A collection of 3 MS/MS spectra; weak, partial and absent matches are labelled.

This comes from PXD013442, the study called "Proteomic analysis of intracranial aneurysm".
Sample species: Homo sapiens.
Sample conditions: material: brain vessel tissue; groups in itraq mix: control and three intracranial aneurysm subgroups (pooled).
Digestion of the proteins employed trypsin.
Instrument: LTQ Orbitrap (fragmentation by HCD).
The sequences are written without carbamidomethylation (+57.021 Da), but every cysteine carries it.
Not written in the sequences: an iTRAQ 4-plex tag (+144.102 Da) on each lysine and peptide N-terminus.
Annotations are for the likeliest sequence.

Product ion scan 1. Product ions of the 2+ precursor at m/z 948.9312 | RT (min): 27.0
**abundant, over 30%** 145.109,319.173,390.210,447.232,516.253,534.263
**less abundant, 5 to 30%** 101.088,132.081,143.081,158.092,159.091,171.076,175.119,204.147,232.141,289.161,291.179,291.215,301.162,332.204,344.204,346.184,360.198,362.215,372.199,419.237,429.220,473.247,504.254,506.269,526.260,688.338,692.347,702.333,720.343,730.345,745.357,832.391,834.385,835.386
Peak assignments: {"145.109": "intact tag", "158.092": "y1-17", "159.091": "imm. W", "175.119": "y1", "204.147": "a1", "232.141": "b1", "289.161": "y2", "291.179": "a2", "301.162": "b2-18", "319.173": "b2", "346.184": "y3", "362.215": "a3", "372.199": "b3-18", "390.210": "b3", "419.237": "a4", "429.220": "b4-18", "447.232": "b4", "506.269": "a5", "516.253": "b5-18", "534.263": "b5", "688.338": "y7", "692.347": "a6", "702.333": "b6-18", "720.343": "b6", "745.357": "y8", "832.391": "y9", "834.385": "b7"}
Proposed sequence: SSAGSWNSGSSGPGSTGNR
Probability: 0.70
Alternatives: SSAGSWNSGSSGPSGTGNR [0.30]
The order of two neighbouring residues is in doubt.

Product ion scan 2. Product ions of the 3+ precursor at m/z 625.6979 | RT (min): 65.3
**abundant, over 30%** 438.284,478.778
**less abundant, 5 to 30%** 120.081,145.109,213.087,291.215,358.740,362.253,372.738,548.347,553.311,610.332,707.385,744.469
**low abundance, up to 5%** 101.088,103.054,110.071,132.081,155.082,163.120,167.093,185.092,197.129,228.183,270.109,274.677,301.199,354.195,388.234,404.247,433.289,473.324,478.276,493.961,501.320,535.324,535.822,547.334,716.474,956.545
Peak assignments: {"120.081": "imm. F", "145.109": "intact tag", "155.082": "internal PG", "185.092": "internal PD-28", "197.129": "internal PV", "213.087": "internal PD", "270.109": "internal PGN(+0.98)", "274.677": "b2^2", "291.215": "y1", "354.195": "y5^2", "372.738": "b4^2", "438.284": "y2", "478.778": "b6^2", "535.324": "b7^2", "535.822": "b7^2 iso1", "548.347": "b2", "553.311": "y3", "610.332": "y4", "707.385": "y5", "716.474": "a4", "744.469": "b4", "956.545": "b6"}
Proposed sequence: MKPVPDLVPGN(+0.98)FK
Probability: 0.99
Source protein: Fibrinogen alpha chain (FGA, P02671)

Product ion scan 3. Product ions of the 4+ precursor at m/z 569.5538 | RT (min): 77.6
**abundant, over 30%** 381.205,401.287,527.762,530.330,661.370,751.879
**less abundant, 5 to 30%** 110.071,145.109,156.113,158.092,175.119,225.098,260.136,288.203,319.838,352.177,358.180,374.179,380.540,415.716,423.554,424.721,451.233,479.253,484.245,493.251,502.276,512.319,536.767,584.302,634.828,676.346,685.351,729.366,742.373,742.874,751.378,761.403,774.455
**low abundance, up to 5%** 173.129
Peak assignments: {"110.071": "imm. H", "145.109": "intact tag", "158.092": "y1-17", "175.119": "y1", "225.098": "internal SH", "260.136": "b1", "288.203": "y2", "358.180": "b7^3", "374.179": "b2", "381.205": "b4^2", "401.287": "y3", "415.716": "b5-18^2", "424.721": "b5^2", "484.245": "b6-18^2", "493.251": "b6^2", "502.276": "internal NKD", "512.319": "y4-18", "527.762": "b7-18^2", "530.330": "y4", "536.767": "b7^2", "584.302": "b8-18^2", "634.828": "b9-18^2", "661.370": "y5", "685.351": "b10-18^2", "742.373": "b11-18^2", "742.874": "b11-18^2 iso1", "751.378": "b11^2", "751.879": "b11^2 iso1", "761.403": "b4", "774.455": "y6"}
Proposed sequence: N(+0.98)NKDSHSLTTNIMEILR
Probability: 0.85
Alternatives: NN(+0.98)KDSHSLTTNIMEILR [0.10]
The doubt is over which residue is modified.
Source protein: Fibrinogen alpha chain (FGA, P02671)